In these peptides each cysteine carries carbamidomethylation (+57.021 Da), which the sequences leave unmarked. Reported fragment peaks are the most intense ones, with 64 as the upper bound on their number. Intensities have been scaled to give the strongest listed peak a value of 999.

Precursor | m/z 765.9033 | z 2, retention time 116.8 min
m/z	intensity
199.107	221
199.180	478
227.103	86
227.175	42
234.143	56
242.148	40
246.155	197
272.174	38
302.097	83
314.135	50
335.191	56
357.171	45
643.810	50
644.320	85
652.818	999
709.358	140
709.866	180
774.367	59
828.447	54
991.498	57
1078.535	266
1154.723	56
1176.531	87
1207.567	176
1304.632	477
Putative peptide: unidentified
Precursor neutral mass: 1529.792 Da

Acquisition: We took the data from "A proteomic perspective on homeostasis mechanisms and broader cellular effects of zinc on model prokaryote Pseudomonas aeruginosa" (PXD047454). Taxonomy: Pseudomonas aeruginosa PAO1. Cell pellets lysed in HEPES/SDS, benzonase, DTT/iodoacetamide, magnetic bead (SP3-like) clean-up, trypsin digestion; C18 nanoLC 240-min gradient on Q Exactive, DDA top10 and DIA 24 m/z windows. Experimental condition: material: cells; medium: M9 minimal medium; time: 16 h (mid-log phase). Proteins were cut into peptides with trypsin. The data come from Q Exactive.